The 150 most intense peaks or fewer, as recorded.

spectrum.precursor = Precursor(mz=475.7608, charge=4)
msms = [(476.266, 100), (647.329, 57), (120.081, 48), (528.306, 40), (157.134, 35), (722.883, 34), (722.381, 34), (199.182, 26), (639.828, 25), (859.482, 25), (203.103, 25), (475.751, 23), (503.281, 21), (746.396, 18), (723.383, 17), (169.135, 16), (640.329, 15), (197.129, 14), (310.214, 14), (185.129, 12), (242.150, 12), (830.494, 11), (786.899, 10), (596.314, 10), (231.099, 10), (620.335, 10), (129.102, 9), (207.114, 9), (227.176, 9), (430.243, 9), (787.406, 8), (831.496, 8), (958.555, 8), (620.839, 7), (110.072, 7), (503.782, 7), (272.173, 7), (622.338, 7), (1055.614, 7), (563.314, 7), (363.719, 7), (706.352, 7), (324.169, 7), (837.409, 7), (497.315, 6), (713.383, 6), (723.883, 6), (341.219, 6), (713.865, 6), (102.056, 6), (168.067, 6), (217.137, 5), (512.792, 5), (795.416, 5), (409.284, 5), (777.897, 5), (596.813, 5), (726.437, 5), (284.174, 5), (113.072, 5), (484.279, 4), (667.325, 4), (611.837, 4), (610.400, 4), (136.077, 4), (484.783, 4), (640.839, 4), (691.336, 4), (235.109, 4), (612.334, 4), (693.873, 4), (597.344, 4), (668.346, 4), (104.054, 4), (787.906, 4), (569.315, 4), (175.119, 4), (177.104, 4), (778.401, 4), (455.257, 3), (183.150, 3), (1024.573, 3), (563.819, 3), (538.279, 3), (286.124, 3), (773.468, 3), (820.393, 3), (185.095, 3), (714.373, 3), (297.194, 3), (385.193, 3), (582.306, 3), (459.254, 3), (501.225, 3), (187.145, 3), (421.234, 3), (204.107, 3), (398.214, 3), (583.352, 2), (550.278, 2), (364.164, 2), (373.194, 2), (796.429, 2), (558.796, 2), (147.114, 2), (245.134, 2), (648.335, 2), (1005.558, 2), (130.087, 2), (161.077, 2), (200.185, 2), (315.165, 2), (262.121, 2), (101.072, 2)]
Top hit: LLTEGFNTGHGYIRPPK (prob. 0.99)
Formula: C87H134N24O24
Calculated mass: 1899.0003 Da
Explained intensity: 35%
Bonds covered: 15 of 16
Source protein: Ribonucleoside-triphosphate reductase class III catalytic subunit (SAMN02745219_00654, A0A1M6CET6)
Location: 179-195
Observed mass: 1899.014 Da
Explained peaks:
imm F: 120.08
y13^2 iso1: 722.88
y13^2: 722.38
a2: 199.18
y13^2 iso2: 723.38
b3-18: 310.21
y7: 830.49
y14^2: 786.90
y16^3: 596.31
y11^2: 620.34
y1-18: 129.10
b2: 227.18
y14^2 iso1: 787.41
y7 iso1: 831.50
y11^2 iso1: 620.84
imm H: 110.07
y10^2: 563.31
y4: 497.32
y13-18^2: 713.38
y13^2 iso3: 723.88
y3: 341.22
y13-17^2: 713.87
imm E: 102.06
y9^2: 512.79
y14-18^2: 777.90
y8^2: 484.28
y5: 610.40
imm Y: 136.08
y8^2 iso1: 484.78
y12^2: 693.87
y14^2 iso2: 787.91
y14-18^2 iso1: 778.40
y9: 1024.57
y10^2 iso1: 563.82
y6: 773.47
y13-17^2 iso1: 714.37
y5-17^2: 297.19
y1: 147.11
y1-17: 130.09
a2 iso1: 200.19
Probably mixed in: ALGMPVLVPEHHK, charge 3, m/z 476.60; its peaks: b2 185.13, b3 242.15, y2 284.17, b4 373.19, y3 421.23, y4 550.28, b6 569.32, y5 647.33, y6 746.40, y7 859.48, y8 958.56

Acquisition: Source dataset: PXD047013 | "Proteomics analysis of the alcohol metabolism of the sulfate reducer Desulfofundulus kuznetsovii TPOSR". Species sampled: Desulfofundulus sp. TPOSR. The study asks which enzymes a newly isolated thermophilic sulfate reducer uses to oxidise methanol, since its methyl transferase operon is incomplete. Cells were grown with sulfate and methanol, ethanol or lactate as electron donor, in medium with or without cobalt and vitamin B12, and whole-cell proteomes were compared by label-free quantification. The sample: strain: TPOSR (DSM 110707); genome: GCF_011393055.1; material: cells; treatment: lactate (20 mM) as electron donor; time: mid-exponential phase. The proteins had been digested by trypsin. Mass spectrometer Orbitrap Exploris 480, fragmentation HCD.